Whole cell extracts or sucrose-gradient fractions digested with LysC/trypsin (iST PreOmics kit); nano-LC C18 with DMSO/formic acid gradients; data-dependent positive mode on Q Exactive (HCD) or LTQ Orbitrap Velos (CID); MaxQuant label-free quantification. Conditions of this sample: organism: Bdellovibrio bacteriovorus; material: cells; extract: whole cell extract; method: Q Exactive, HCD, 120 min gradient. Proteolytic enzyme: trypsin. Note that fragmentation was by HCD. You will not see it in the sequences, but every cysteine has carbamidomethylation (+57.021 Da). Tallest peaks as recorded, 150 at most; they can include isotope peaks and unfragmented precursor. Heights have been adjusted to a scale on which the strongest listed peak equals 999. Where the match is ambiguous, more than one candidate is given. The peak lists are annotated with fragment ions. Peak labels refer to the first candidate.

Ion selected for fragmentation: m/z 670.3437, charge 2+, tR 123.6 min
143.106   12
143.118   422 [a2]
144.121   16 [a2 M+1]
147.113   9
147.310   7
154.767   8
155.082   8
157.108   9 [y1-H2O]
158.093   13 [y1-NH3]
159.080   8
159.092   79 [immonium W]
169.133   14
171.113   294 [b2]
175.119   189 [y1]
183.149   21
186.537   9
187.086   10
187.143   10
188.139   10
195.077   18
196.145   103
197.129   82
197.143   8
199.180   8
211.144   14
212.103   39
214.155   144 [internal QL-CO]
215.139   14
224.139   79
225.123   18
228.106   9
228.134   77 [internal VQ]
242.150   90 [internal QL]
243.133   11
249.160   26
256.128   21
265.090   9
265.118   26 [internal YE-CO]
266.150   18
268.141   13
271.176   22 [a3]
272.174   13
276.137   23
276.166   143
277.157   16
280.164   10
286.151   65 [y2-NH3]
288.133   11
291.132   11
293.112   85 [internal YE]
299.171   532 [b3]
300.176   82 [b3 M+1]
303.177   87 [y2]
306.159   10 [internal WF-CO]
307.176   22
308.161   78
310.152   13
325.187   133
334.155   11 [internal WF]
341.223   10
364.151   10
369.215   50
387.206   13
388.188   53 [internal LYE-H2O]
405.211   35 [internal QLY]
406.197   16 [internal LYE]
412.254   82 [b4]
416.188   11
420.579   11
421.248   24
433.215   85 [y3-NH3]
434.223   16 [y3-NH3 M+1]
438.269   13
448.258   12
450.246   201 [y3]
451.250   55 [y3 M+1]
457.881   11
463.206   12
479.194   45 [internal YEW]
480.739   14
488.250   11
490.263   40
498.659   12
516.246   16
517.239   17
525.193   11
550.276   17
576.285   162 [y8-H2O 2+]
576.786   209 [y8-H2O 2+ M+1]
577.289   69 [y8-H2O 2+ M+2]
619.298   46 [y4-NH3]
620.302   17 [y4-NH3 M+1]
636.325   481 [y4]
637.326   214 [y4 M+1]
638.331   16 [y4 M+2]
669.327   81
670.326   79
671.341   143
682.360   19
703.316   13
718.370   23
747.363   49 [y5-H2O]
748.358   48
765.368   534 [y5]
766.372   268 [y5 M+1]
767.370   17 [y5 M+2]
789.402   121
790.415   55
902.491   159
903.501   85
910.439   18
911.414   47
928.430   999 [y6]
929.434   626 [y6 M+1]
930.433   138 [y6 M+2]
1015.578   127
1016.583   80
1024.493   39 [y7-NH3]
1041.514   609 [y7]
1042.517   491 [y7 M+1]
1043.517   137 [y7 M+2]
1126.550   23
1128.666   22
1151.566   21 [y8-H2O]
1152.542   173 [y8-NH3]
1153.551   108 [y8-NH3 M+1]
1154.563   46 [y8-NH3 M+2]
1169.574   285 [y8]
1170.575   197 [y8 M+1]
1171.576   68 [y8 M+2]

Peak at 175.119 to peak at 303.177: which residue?
The spacing of 128.058 matches glutamine (Q), whose residue mass is 128.059.

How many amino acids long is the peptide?
10 residues long.

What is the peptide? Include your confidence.
AVQLYEWFQR (confidence 99%)
Probable second peptide in the scan: NPIILALDVDTR (2+, m/z 670.38): 212.10 is b2, 276.17 is y2, 325.19 is b3, 438.27 is b4, 490.26 is y4, 718.37 is y6, 902.49 is y8, 1015.58 is y9, 1128.67 is y10